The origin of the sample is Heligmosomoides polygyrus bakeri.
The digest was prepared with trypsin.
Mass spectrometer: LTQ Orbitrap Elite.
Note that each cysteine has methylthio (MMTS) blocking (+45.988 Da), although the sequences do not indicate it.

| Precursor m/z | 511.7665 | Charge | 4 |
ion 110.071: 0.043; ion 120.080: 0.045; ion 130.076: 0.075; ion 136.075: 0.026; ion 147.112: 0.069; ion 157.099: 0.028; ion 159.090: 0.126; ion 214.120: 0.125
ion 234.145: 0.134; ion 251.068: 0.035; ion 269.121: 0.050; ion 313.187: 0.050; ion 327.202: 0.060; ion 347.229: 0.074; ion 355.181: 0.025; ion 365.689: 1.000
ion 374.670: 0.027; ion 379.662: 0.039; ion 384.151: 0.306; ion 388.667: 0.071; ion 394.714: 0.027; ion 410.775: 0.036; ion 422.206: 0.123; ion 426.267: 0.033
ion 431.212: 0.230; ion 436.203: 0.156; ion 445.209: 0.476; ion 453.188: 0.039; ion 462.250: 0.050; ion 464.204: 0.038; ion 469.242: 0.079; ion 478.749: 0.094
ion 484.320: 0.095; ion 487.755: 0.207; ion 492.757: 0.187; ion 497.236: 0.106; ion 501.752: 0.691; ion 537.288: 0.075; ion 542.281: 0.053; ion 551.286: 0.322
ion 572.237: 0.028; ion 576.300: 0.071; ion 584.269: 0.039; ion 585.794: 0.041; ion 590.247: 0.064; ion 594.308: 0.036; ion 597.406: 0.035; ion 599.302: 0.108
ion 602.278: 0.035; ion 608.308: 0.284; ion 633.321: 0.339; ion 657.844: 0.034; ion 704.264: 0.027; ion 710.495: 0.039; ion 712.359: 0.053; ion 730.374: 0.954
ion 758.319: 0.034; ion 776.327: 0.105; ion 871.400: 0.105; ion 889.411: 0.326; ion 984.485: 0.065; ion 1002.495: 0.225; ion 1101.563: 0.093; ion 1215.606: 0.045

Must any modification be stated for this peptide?
Nope.

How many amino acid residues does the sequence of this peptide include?
Residues: 17.

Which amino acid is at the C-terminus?
K, that is, lysine.

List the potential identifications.
EWHHWLIVNVPGNDISK
Estimated probability: 99%
Next best: none in contention

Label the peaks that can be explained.
110.07 is imm(H) | 147.11 is y1+ | 159.09 is imm(W) | 214.12 is int(VN) | 234.15 is y2+ | 313.19 is int(VNV) | 327.20 is int(IVN) | 347.23 is y3+ | 365.69 is y7++ | 379.66 is b5-H2O++ | 384.15 is int(PGND) | 388.67 is b5++ | 436.20 is b6-H2O++ | 445.21 is b6++ | 453.19 is b3+ | 497.24 is int(PGNDI) | 501.75 is b7++ | 542.28 is b8-H2O++ | 551.29 is b8++ | 572.24 is b4-H2O+ | 576.30 is y5+ | 584.27 is int(PGNDIS) | 590.25 is b4+ | 599.30 is b9-H2O++ | 608.31 is b9++ | 633.32 is y6+ | 657.84 is b10++ | 712.36 is y7-H2O+ | 730.37 is y7+ | 758.32 is b5-H2O+ | 776.33 is b5+ | 871.40 is b6-H2O+ | 889.41 is b6+ | 984.49 is b7-H2O+ | 1002.50 is b7+ | 1101.56 is b8+ | 1215.61 is b9+

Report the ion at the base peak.
The peak at m/z 365.689 is the ion y7++, which here means the last 7 residues (PGNDISK), charge 2+.